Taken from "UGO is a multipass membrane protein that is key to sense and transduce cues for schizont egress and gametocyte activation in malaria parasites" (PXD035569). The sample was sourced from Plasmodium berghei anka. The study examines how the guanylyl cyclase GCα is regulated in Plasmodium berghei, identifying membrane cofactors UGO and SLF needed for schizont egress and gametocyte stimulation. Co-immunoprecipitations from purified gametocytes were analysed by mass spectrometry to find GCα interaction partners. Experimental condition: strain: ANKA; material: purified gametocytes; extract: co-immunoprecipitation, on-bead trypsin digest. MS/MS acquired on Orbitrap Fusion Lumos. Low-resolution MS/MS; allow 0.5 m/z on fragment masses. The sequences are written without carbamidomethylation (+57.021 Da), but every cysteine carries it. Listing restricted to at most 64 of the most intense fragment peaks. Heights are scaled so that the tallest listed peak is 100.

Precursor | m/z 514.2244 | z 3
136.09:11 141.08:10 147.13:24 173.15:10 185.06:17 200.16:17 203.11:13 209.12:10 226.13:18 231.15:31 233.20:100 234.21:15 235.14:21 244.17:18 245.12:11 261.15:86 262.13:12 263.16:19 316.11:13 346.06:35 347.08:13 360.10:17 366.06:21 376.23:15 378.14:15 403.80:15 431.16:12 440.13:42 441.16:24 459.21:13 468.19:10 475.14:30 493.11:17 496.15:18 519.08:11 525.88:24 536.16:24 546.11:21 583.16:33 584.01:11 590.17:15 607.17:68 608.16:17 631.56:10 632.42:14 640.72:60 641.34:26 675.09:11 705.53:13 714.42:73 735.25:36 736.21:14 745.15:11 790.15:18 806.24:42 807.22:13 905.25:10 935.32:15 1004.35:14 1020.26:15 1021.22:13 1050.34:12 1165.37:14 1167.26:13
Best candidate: LFDDDEAKACDNK - 0.99
Mods: only the fixed ones
Elemental formula: C63H97N17O26S
Precursor error: +0.2 ppm
Share of listed intensity explained: 48%
Marked peaks: a2 (233.20), y2 or b2 (261.15), y12²⁺ (714.42), y5 (607.17), y11²⁺ or b11²⁺ (640.72), b7 or y7 (806.24), y6 or b6 (735.25), y10²⁺ or b10²⁺ (583.16), y1 (147.13), y9²⁺ (525.88), y4 (536.16), y5+i (608.16), y3 or b3 (376.23), y7²⁺ or b7²⁺ (403.80), y5-NH3 (590.17), y8 (935.32), y10 or b10 (1165.37), y9 (1050.34), y8²⁺ or b8²⁺ (468.19)